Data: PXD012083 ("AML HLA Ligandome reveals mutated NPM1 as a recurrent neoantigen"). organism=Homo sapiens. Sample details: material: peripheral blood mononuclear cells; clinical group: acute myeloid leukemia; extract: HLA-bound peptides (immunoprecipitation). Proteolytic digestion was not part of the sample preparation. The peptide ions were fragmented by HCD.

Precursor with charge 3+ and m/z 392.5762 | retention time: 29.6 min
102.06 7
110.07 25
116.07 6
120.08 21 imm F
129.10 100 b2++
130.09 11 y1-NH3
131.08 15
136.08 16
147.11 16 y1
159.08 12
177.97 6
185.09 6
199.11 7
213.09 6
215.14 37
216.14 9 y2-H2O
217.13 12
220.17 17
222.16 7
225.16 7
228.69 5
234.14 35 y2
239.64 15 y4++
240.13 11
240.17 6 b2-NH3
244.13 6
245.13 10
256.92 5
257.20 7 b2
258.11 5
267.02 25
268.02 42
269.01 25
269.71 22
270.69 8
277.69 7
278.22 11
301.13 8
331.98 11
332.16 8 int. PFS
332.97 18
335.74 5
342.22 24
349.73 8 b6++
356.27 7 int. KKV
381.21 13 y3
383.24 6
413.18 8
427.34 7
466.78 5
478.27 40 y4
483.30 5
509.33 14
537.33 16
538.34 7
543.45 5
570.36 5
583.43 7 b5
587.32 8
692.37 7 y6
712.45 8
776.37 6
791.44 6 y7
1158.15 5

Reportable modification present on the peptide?
No reportable modification.

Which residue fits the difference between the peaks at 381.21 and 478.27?
The peaks are 97.06 apart, matching proline (P) with residue mass 97.05.

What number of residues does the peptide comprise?
The peptide has 10 residues.

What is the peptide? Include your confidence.
- KKKVVDPFSK | high, 99%

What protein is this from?
Small ribosomal subunit protein eS1 (RPS3A, P61247), residues 18 to 27.

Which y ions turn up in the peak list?
y1, y2, y3, y4, y6 and y7.